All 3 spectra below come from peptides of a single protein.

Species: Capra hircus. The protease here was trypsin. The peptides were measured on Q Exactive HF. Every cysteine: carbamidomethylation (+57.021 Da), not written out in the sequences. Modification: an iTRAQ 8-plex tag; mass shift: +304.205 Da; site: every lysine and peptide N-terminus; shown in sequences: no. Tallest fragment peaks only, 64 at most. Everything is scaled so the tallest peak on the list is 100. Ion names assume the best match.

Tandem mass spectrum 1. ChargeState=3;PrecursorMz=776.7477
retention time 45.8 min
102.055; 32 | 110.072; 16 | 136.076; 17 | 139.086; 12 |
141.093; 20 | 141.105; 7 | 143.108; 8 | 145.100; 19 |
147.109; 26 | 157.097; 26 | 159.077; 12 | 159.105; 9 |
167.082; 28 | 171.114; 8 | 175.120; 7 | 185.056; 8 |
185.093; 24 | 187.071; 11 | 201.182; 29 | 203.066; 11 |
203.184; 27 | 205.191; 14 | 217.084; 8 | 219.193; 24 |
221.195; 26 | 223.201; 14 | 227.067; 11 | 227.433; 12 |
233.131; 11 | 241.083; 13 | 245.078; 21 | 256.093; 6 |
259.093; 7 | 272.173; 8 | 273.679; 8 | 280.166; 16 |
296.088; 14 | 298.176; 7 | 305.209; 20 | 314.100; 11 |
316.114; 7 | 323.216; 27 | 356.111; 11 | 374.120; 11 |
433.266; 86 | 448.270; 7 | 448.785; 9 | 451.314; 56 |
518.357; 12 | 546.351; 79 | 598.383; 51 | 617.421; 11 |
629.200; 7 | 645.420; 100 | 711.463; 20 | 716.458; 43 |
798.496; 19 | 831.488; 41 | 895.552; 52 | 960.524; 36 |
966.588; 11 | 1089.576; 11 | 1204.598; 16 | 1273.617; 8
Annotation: 102.06 [imm E], 159.08 [internal-SA], 185.06 [internal-DS-H2O], 187.07 [internal-AD], 203.07 [internal-DS], 280.17 [internal-PSL-H2O], 298.18 [internal-PSL], 305.21 [cleaved tag], 316.11 [internal-ADE], 374.12 [internal-DEE], 433.27 [b1], 451.31 [y1], 518.36 [a2], 546.35 [b2], 598.38 [y2], 617.42 [a3], 645.42 [b3], 711.46 [y3], 716.46 [b4], 798.50 [y4], 831.49 [b5], 895.55 [y5], 960.52 [b6], 966.59 [y6], 1089.58 [b7], 1204.60 [b8], 1273.62 [b9-H2O]
First choice: QLVADEEDSAAPSLFK, probability 0.90

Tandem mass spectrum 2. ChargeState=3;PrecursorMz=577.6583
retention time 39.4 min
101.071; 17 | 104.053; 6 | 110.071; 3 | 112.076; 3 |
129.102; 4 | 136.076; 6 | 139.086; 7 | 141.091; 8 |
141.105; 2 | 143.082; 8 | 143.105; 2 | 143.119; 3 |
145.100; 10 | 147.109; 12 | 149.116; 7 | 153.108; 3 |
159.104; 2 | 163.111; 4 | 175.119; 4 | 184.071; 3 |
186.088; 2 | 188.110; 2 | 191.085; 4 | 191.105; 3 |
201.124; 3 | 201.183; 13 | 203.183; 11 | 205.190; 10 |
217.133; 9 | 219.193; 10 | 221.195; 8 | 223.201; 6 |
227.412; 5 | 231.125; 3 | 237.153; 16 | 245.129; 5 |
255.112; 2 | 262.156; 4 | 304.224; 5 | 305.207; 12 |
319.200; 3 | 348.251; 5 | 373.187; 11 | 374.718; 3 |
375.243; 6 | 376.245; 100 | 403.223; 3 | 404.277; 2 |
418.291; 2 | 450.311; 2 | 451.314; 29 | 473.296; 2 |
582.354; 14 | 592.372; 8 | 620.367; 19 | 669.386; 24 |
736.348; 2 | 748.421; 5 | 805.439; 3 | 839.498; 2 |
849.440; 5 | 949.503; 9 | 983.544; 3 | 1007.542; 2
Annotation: 101.07 [imm Q], 104.05 [imm M], 217.13 [internal-PF-CO], 245.13 [internal-PF], 305.21 [cleaved tag], 348.25 [a1], 373.19 [internal-PFQ], 376.25 [b1], 451.31 [y1], 473.30 [b2], 582.35 [y2], 592.37 [a3], 620.37 [b3], 669.39 [y3], 748.42 [b4], 805.44 [b5], 839.50 [y5], 949.50 [b7], 983.54 [y7]
First choice: APFQGSGLSMK, probability 0.99

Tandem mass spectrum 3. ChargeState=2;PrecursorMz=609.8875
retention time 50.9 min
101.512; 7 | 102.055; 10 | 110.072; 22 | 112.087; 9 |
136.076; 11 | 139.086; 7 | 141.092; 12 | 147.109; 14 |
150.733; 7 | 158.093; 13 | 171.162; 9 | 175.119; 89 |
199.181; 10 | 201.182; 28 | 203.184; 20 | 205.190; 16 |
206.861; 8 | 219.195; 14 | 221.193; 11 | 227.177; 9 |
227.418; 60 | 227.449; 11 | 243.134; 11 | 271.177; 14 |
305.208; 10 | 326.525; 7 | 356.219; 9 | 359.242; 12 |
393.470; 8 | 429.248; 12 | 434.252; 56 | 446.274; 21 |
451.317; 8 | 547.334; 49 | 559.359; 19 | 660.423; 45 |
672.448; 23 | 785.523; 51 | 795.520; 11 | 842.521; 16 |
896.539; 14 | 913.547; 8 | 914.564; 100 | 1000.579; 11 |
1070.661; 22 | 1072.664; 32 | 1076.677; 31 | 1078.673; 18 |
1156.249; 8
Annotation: 102.06 [imm E], 112.09 [imm R-NH3], 158.09 [y1-NH3], 175.12 [y1], 199.18 [internal-LL-CO], 227.18 [internal-LL], 271.18 [y2-NH3], 359.24 [y3], 429.25 [y4-NH3], 434.25 [b1], 446.27 [y4], 547.33 [b2], 559.36 [y5], 660.42 [b3], 672.45 [y6], 785.52 [y7], 842.52 [b5-H2O]
First choice: ELLISALR, probability 0.99

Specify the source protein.
Conserved oligomeric Golgi complex subunit 1 (COG1, A0A452ELU3).

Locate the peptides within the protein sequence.
ELLISALR (463-470), APFQGSGLSMK (514-524), QLVADEEDSAAPSLFK (977-992).

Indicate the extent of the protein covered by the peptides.
In residues: 35 of 1001, or 3%.